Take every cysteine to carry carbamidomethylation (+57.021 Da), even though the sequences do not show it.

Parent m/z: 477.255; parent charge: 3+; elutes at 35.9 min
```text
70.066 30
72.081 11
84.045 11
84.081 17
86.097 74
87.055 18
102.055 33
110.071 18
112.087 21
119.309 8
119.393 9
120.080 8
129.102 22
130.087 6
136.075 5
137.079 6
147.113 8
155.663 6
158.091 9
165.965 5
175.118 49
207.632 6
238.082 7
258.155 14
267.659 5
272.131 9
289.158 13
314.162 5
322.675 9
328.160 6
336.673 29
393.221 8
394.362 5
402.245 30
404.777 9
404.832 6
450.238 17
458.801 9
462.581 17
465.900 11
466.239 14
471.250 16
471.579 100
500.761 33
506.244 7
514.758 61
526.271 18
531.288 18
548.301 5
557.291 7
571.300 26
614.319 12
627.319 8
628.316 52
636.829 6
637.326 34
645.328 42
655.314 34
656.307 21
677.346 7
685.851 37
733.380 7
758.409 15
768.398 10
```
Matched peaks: 175.118 y1 +R, 289.158 y2 +N, 402.245 y3 +L, 531.288 y4 +E, 645.328 y5 +N, 758.409 y6 +I, 637.326 y10²⁺, 258.155 b2 +RT, 207.632 b3²⁺ +R, 336.673 b5²⁺ +EE, 393.221 b6²⁺ +I, 450.238 b7²⁺ +N, 514.758 b8²⁺ +E, 571.300 b9²⁺ +L, 628.316 b10²⁺ +N, 158.091 y1-NH3, 272.131 y2-NH3, 627.319 y5-H2O, 314.162 y5-H2O²⁺, 526.271 b4-NH3, 655.314 b5-NH3, 328.160 b5-NH3²⁺, 768.398 b6-NH3, 506.244 b8-NH3²⁺, 471.250 parent-H2O³⁺, 471.579 parent-NH3³⁺, 84.045 imm. E-H2O, 86.097 imm. L/I, 87.055 imm. N, 102.055 imm. E, 112.087 imm. R-NH3
Peptide: RTREEINELNR [almost certain, 99%]
Chemical formula: C57H100N22O21; Bonds covered: 9 of 10; Neutral mass: 1428.743 Da

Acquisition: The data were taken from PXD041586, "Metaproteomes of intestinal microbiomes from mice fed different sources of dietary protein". Recorded for this sample: strain: C57BL/6J; material: feces; treatment: 20% casein protein diet. The digest was prepared with trypsin. Precursors were fragmented using HCD; instrument: Q Exactive HF.